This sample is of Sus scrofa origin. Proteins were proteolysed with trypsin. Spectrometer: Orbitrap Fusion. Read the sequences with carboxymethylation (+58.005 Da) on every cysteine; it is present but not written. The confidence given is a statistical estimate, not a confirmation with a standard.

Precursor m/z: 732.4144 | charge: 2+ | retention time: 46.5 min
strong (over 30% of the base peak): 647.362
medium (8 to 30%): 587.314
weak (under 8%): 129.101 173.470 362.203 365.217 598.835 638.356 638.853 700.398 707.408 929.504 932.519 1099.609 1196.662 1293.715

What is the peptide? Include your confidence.
VAPPGLTQIPQSQK
Chance of being right: 99%
Competing matches: -

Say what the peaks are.
129.101 -> y1-H2O; 362.203 -> y3; 365.217 -> b4; 587.314 -> y5; 598.835 -> y11++; 638.356 -> y12-H2O++; 638.853 -> y12-NH3++; 647.362 -> y12++; 700.398 -> y6; 929.504 -> y8; 1099.609 -> y10; 1196.662 -> y11; 1293.715 -> y12

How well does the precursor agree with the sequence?
With a calculated m/z of 732.4145, the error comes to -0.1 ppm.